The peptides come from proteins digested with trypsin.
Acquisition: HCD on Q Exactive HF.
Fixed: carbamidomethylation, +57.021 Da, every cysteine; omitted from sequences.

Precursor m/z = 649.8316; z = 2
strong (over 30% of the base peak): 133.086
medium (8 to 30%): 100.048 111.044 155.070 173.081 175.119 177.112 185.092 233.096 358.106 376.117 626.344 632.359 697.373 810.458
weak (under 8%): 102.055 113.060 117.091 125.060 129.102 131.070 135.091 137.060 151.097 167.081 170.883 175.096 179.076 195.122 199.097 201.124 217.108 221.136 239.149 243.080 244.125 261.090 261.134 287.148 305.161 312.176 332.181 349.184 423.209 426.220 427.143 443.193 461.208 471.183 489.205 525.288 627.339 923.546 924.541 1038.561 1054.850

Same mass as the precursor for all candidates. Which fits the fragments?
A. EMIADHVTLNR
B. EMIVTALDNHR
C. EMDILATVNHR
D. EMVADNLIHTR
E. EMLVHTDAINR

Candidate C. Matched b and y ions stand at 3 for A, 5 for B, 13 for C, 3 for D and 3 for E.

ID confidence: confident
Interpreted peaks: {"102.055": "a1", "175.119": "y1", "233.096": "a2", "243.080": "b2-H2O", "261.090": "b2", "305.161": "y5-NH3²⁺", "312.176": "y2", "349.184": "y6²⁺", "358.106": "b3-H2O", "376.117": "b3", "426.220": "y3", "461.208": "a4", "471.183": "b4-H2O", "489.205": "b4", "525.288": "y4", "626.344": "y5", "697.373": "y6", "810.458": "y7", "923.546": "y8", "1038.561": "y9"}